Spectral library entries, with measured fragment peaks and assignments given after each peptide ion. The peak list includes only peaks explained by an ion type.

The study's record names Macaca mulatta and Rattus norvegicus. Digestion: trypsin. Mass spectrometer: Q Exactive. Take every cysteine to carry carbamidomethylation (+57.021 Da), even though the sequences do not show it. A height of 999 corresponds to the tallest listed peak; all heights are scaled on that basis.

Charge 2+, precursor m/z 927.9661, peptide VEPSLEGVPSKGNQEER
pico 1044.51 intens. 999 y(9)
pico 814.41 intens. 303 y(15)++ M+1
pico 813.91 intens. 250 y(15)++
pico 1200.59 intens. 243 y(11)
pico 427.22 intens. 203 internal-EPSL
pico 583.31 intens. 186 internal-PSLEGV
pico 1329.65 intens. 159 y(12)
pico 811.42 intens. 130 b(8)
pico 712.35 intens. 64 b(7)
pico 304.16 intens. 63 y(2)
pico 167.08 intens. 60 internal-PS-H2O
pico 484.24 intens. 59 internal-PSLEG
pico 201.12 intens. 58 a(2)
pico 732.33 intens. 55 y(6)
pico 185.09 intens. 50 internal-PS
pico 229.12 intens. 49 b(2)
pico 175.12 intens. 46 y(1)
pico 243.13 intens. 36 internal-LE
Probability: 99%

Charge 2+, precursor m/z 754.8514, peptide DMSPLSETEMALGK
pico 965.46 intens. 999 y(9)
pico 219.08 intens. 688 a(2)
pico 183.15 intens. 618 internal-PL-CO
pico 247.07 intens. 420 b(2)
pico 1175.58 intens. 362 y(11)
pico 129.10 intens. 305 y(1)-H2O
pico 211.14 intens. 295 internal-PL
pico 204.13 intens. 289 y(2)
pico 878.42 intens. 259 y(8)
pico 749.38 intens. 247 y(7)
pico 1078.54 intens. 244 y(10)
pico 317.22 intens. 196 y(3)
pico 519.29 intens. 189 y(5)
pico 298.18 intens. 186 internal-SPL
pico 588.30 intens. 173 y(11)++
pico 1262.61 intens. 101 y(12)
pico 388.25 intens. 99 y(4)
pico 334.10 intens. 96 b(3)
pico 185.09 intens. 77 internal-SP
pico 186.12 intens. 58 y(2)-H2O
pico 579.30 intens. 58 y(11)-H2O++
pico 147.11 intens. 54 y(1)
Probability: 99%

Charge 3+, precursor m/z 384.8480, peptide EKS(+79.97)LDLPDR
pico 387.20 intens. 999 y(3)
pico 86.10 intens. 817 immonium L/I
pico 175.12 intens. 556 y(1)
pico 290.14 intens. 227 y(2)
pico 194.10 intens. 222 y(3)++
pico 240.13 intens. 220 b(2)-H2O
pico 84.08 intens. 188 immonium K-NH3
pico 635.24 intens. 158 b(5)-H2O
pico 555.27 intens. 97 b(5)-H3PO4
pico 88.04 intens. 74 immonium D
pico 258.14 intens. 70 b(2)
pico 84.04 intens. 67 immonium E-H2O
pico 500.28 intens. 64 y(4)
pico 102.05 intens. 56 a(1)
pico 370.17 intens. 54 y(3)-NH3
pico 273.12 intens. 46 y(2)-NH3
pico 653.25 intens. 25 b(5)
pico 112.09 intens. 21 immonium R-NH3
pico 213.09 intens. 19 internal-PD
pico 157.11 intens. 16 y(1)-H2O
pico 369.19 intens. 15 y(3)-H2O
pico 327.16 intens. 14 b(3)-H3PO4
Probability: 99%

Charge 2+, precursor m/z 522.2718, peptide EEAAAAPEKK
pico 501.30 intens. 999 y(4)
pico 312.12 intens. 806 b(3)-H2O
pico 643.37 intens. 780 y(6)
pico 572.34 intens. 594 y(5)
pico 785.45 intens. 524 y(8)
pico 714.41 intens. 503 y(7)
pico 231.10 intens. 477 a(2)
pico 383.15 intens. 461 b(4)-H2O
pico 275.21 intens. 409 y(2)
pico 241.08 intens. 375 b(2)-H2O
pico 355.20 intens. 350 internal-PEK
pico 259.09 intens. 337 b(2)
pico 454.19 intens. 313 b(5)-H2O
pico 129.10 intens. 288 y(1)-H2O
pico 84.04 intens. 199 immonium E-H2O
pico 227.10 intens. 197 internal-PE
pico 102.06 intens. 169 a(1)
pico 330.13 intens. 145 b(3)
pico 143.08 intens. 137 internal-AA
pico 147.11 intens. 135 y(1)
pico 84.08 intens. 73 immonium K-NH3
pico 426.23 intens. 67 internal-APEK
pico 214.12 intens. 61 internal-AAA
pico 393.23 intens. 56 y(8)++
pico 115.09 intens. 53 internal-AA-CO
pico 357.71 intens. 53 y(7)++
pico 554.32 intens. 48 y(5)-H2O
pico 298.14 intens. 48 internal-APE
pico 404.25 intens. 43 y(3)
pico 483.29 intens. 39 y(4)-H2O
pico 513.26 intens. 38 prec-H2O++
Probability: 99%

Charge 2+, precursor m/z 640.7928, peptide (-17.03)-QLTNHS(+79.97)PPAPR
pico 537.31 intens. 999 y(5)
pico 646.29 intens. 313 b(6)-H3PO4
pico 591.80 intens. 269 prec-H3PO4++
pico 606.33 intens. 215 y(6)-H3PO4
pico 272.17 intens. 176 y(2)
pico 110.07 intens. 167 immonium H
pico 549.28 intens. 120 a(5)
pico 255.14 intens. 109 y(2)-NH3
pico 577.27 intens. 106 b(5)
pico 632.28 intens. 99 prec-NH3++
pico 440.26 intens. 95 y(4)
pico 421.19 intens. 92 y(7)++
pico 704.32 intens. 91 y(6)
pico 744.27 intens. 88 b(6)
pico 743.39 intens. 83 y(7)-H3PO4
pico 175.12 intens. 81 y(1)
pico 372.20 intens. 81 y(7)-H3PO4++
pico 631.79 intens. 67 prec-H2O++
pico 216.10 intens. 38 internal-TN
pico 1009.41 intens. 37 b(9)
pico 559.26 intens. 37 b(5)-H2O
pico 560.25 intens. 36 b(5)-NH3
pico 478.21 intens. 35 y(8)++
pico 343.21 intens. 35 y(3)
pico 326.17 intens. 35 b(3)
pico 727.24 intens. 32 b(6)-NH3
pico 101.07 intens. 30 immonium Q
Probability: 99%

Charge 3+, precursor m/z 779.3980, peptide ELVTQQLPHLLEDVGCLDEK
pico 215.14 intens. 999 a(2)
pico 243.13 intens. 622 b(2)
pico 1524.73 intens. 555 y(13)
pico 1177.54 intens. 345 y(10)
pico 721.31 intens. 298 y(6)
pico 820.38 intens. 280 y(7)
pico 358.17 intens. 279 internal-TQQ
pico 276.15 intens. 244 y(2)
pico 235.12 intens. 241 internal-PH
pico 1290.62 intens. 241 y(11)
pico 230.11 intens. 238 internal-TQ
pico 1064.45 intens. 220 y(9)
pico 762.87 intens. 218 y(13)++
pico 935.41 intens. 180 y(8)
pico 997.99 intens. 175 y(17)++
pico 258.14 intens. 167 y(2)-H2O
pico 938.96 intens. 154 y(16)-NH3++
pico 705.35 intens. 148 internal-PHLLED
pico 201.12 intens. 141 internal-VT
pico 425.24 intens. 140 b(4)-H2O
pico 874.93 intens. 140 y(15)-NH3++
pico 391.18 intens. 138 y(3)
pico 714.34 intens. 135 y(12)++
pico 225.12 intens. 127 b(2)-H2O
pico 1047.53 intens. 109 y(18)++
pico 471.25 intens. 95 internal-TQQL
pico 504.26 intens. 87 y(4)
pico 324.19 intens. 85 b(3)-H2O
pico 348.20 intens. 84 internal-LPH
pico 1427.67 intens. 79 y(12)
pico 257.12 intens. 77 internal-QQ
pico 173.13 intens. 72 internal-VT-CO
pico 342.20 intens. 68 b(3)
pico 664.29 intens. 63 y(5)
pico 553.30 intens. 60 b(5)-H2O
pico 461.28 intens. 57 internal-LPHL
pico 938.46 intens. 55 y(16)-H2O++
pico 370.21 intens. 54 internal-QQL
pico 443.25 intens. 53 b(4)
pico 211.14 intens. 52 internal-LP
pico 242.15 intens. 51 internal-QL
pico 251.15 intens. 50 internal-HL
pico 1637.80 intens. 48 y(14)
pico 183.11 intens. 44 internal-VT-H2O
pico 590.33 intens. 43 internal-PHLLE
Probability: 99%